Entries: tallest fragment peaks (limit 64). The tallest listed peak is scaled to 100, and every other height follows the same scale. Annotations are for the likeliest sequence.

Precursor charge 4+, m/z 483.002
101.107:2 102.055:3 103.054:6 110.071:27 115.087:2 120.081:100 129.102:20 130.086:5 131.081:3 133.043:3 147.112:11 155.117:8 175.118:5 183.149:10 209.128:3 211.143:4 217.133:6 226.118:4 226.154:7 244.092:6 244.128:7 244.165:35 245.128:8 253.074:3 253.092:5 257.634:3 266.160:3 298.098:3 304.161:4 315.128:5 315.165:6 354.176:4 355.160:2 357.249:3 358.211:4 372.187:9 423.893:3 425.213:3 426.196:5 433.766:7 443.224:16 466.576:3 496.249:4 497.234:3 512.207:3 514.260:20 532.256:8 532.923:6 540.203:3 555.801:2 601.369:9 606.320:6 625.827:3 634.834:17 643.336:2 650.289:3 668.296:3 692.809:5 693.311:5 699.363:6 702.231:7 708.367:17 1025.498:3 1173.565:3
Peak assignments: y1 = 147.112; y2 = 244.165; y3 = 357.249; y5 = 601.369; y7++ = 433.766; y9++ = 555.801; y10++ = 606.320; y11++ = 634.834; y12++ = 708.367; b2 = 244.128; b3 = 372.187; b4 = 443.224; b5 = 514.260; b5++ = 257.634; y1-H2O = 129.102; y1-NH3 = 130.086; y2-H2O = 226.154; y11-H2O++ = 625.827; y12-H2O++ = 699.363; b2-H2O = 226.118; b3-H2O = 354.176; b3-NH3 = 355.160; b4-H2O = 425.213; b4-NH3 = 426.196; b5-H2O = 496.249; b5-NH3 = 497.234; a1 = 101.107; internal LP-CO = 183.149; internal LP = 211.143; internal PF-CO = 217.133; internal DQ = 244.092; internal PF = 245.128; internal DH = 253.092; internal HK = 266.160; internal DQA = 315.128; internal PFL = 358.211; imm E = 102.055; imm H = 110.071; imm F = 120.081
Candidate peptides:
* KDQAAFGTEDHKPFLPK, probability 99%
Modified residues: none | Formula: C88H133N23O26 | Monoisotopic mass: 1927.9792 Da | Bond coverage: 12 of 16 | Measured neutral mass: 1927.979 Da

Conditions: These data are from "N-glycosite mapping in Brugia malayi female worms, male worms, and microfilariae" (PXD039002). Material from Brugia malayi was analysed. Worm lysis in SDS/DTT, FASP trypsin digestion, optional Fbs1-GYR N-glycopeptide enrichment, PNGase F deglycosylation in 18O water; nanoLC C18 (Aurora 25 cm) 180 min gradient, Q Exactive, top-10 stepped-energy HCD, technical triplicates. The sample: material: whole worms; time: adult male; treatment: PNGase F deglycosylation in 18O water; extract: total tryptic peptides (no enrichment). Cleaved with trypsin. Instrument for these spectra: Q Exactive.